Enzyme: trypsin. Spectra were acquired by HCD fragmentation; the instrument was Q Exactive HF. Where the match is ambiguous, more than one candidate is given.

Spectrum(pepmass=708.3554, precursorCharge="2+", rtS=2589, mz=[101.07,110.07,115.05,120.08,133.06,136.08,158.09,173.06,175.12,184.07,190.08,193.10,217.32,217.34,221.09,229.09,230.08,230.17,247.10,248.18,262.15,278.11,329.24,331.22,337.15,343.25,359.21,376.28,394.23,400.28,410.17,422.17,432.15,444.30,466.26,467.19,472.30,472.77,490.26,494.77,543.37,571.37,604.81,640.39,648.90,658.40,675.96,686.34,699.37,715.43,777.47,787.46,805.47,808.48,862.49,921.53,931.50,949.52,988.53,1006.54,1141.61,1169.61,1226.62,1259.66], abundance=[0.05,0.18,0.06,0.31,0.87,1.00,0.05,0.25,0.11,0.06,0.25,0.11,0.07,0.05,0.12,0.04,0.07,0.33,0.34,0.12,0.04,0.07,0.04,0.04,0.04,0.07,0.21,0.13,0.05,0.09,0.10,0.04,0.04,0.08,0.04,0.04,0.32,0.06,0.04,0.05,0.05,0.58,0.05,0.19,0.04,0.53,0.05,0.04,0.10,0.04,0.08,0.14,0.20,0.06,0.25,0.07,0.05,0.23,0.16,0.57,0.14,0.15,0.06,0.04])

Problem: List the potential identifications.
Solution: [+229.1629]-EIVSFGSGYGGN - almost certain

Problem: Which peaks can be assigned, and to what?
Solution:
| m/z | ion |
|---|---|
| 136.08 | Imm-Y |
| 133.06 | y1 |
| 571.37 | b3 |
| 1006.54 | b8 |
| 658.40 | b4 |
| 247.10 | y3 |
| 230.17 | tag ion |
| 472.30 | b2 |
| 120.08 | Imm-F |
| 173.06 | y2-NH3 |
| 190.08 | y2 |
| 862.49 | b6 |
| 949.52 | b7 |
| 359.21 | b1 |
| 805.47 | b5 |
| 640.39 | b4-H2O |
| 988.53 | b8-H2O |
| 1169.61 | b9 |
| 1141.61 | a9 |
| 787.46 | b5-H2O |
| 221.09 | int GY |
| 193.10 | int GY-CO |
| 410.17 | y4 |
| 777.47 | a5 |
| 444.30 | a2 |
| 921.53 | a7 |
| 278.11 | int GYG |
| 230.08 | y3-NH3 |
| 115.05 | y1-H2O |
| 1226.62 | b10 |
| 543.37 | a3 |
| 931.50 | b7-H2O |
| 229.09 | y3-H2O |
| 467.19 | y5 |
| 331.22 | a1 |

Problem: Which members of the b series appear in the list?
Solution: b1, b2, b3, b4, b5, b6, b7, b8, b9 and b10.

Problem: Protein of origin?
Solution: Phosphoenolpyruvate carboxykinase [GTP], mitochondrial (Pck2, F1LQJ7), residues 272 to 283; the same sequence is also encoded elsewhere (other genes: 1).

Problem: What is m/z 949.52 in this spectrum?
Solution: m/z 949.52 is assigned as b7, that is, the first 7 residues (EIVSFGS), charge 1+.

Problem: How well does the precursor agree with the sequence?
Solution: The calculated m/z equals 708.3539; accordingly, the error equals +2.2 ppm.